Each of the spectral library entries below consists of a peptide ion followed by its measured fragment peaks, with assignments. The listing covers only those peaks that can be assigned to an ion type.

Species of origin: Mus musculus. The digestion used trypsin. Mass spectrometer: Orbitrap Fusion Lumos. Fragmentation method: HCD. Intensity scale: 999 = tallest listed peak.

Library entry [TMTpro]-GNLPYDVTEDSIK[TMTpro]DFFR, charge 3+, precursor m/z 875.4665
120.0807 999 imm(F)
136.0756 100 imm(Y)
173.1282 80 int(VT-CO)
175.1187 191 y1
201.1231 86 int(VT)
305.2142 181 whole tag
362.2356 86 b1
376.1502 217 int(PYD)
448.2834 60 a2
469.2555 419 y3
476.2787 375 b2
561.3675 244 a3
584.2831 71 y4
589.3624 498 b3
608.8534 80 y7++
830.9493 75 y11++
964.5056 140 b6
1216.7000 155 y7
1331.7274 74 y8
1561.8168 89 y10
1660.8848 85 y11
Chance of being right: 0.99

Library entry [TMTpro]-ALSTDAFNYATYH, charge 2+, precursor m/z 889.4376
110.0713 314 imm(H)
120.0808 240 imm(F)
136.0757 270 imm(Y)
156.0767 999 y1
187.0712 64 int(DA)
217.0818 75 int(TD)
250.1185 67 int(NY-CO)
262.1185 79 int(FN)
278.1133 58 int(NY)
301.1293 140 y2-H2O
305.2143 205 whole tag
319.1400 280 y2
348.2566 67 a1
349.1503 42 int(NYA)
376.2513 263 b1
420.1875 128 y3
489.3351 225 b2
491.2248 63 y4
548.3724 159 a3
576.3671 154 b3
654.2880 43 y5
677.4142 100 b4
792.4410 505 b5
863.4777 640 b6
982.5509 80 a7
1010.5450 215 b7
1124.5878 308 b8
1259.6558 45 a9
1287.6495 87 b9
Chance of being right: 0.99